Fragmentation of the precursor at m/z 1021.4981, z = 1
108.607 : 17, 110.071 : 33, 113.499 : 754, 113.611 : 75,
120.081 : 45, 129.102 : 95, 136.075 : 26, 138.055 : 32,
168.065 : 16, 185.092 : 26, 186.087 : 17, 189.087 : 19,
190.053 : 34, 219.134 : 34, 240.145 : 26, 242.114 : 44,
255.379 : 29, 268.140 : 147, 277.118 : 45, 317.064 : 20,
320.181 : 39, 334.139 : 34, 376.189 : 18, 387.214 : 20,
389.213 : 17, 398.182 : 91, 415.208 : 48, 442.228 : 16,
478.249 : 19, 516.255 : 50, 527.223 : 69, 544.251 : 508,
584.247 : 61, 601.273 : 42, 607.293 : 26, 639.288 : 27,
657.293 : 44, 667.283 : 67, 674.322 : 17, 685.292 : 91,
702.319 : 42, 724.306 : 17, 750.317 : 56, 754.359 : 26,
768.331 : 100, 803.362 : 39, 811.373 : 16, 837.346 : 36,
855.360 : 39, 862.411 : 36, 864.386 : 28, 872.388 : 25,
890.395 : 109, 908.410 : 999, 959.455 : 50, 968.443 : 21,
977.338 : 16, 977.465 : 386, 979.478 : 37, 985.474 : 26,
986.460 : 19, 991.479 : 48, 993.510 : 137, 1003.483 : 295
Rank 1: [Gln->pyro-Glu]-QRFEGTTSL
Confidence: 99%
Modified residues: cyclisation to pyroglutamate on the N-terminus
Error: +3.1 ppm
Cleavages seen: 7 of 8
Source protein: Vacuolar protein sorting-associated protein 26B (VPS26B, Q4G0F5)
Position in protein: 312-320
Organism: Homo sapiens
Observed mass: 1020.491 Da
Order taken from the database: Q1-R2
Interpreted peaks: F immonium (120.081) | y2 (219.134) | a2 (240.145) | b2 (268.140) | y3 (320.181) | FEG internal (334.139) | a3 (387.214) | b3 (415.208) | y5 (478.249) | a4 (516.255) | b4-NH3 (527.223) | b4 (544.251) | b5-NH3 (584.247) | b5 (601.273) | y6 (607.293) | a6 (674.322) | b6-NH3 (685.292) | b6 (702.319) | y7 (754.359) | b7 (803.362) | b8-H2O (872.388) | b8 (890.395) | p-H2O (1003.483)

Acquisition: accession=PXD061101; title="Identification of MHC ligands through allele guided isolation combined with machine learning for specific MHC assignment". Source organism: Homo sapiens. Sample details: strain: LP-1; material: cell line MHC class I immunopeptides; extract: 35% acetonitrile C18 elution. Measurement was carried out with no protease digestion. MS2 spectra: HCD, acquired on Q Exactive.